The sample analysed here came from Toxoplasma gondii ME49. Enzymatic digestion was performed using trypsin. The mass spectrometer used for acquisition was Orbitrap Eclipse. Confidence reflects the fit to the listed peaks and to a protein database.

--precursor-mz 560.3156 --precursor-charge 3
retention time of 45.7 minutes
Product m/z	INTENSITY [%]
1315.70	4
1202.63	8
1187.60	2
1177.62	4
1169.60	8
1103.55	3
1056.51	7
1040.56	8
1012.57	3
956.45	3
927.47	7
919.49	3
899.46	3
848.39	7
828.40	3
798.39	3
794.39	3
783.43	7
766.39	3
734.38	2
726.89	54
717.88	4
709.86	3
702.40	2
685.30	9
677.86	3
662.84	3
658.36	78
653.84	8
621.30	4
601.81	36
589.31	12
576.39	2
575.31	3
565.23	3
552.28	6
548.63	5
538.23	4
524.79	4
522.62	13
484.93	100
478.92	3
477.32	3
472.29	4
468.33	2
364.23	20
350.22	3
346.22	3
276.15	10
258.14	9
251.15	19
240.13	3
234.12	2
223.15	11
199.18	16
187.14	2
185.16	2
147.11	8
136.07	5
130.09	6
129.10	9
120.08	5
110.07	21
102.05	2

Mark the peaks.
[(147.11, "y1"), (276.15, "y2"), (565.23, "y4"), (848.39, "y7"), (1103.55, "y9"), (552.28, "y9(2+)"), (1202.63, "y10"), (601.81, "y10(2+)"), (1315.70, "y11"), (658.36, "y11(2+)"), (726.89, "y12(2+)"), (484.93, "y12(3+)"), (783.43, "y13(2+)"), (522.62, "y13(3+)"), (364.23, "b3"), (477.32, "b4"), (576.39, "b5"), (702.40, "b12(2+)"), (129.10, "y1-18"), (130.09, "y1-17"), (258.14, "y2-18"), (717.88, "y12-18(2+)"), (346.22, "b3-18"), (199.18, "a2"), (223.15, "internal LH-28"), (251.15, "internal LH"), (350.22, "internal HLV"), (468.33, "internal LVVR"), (102.05, "immonium E"), (110.07, "immonium H")]

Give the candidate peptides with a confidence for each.
LLHLVVRPSVC[+57.0215]EEK
Conf.: confident, 99%
Runners-up: -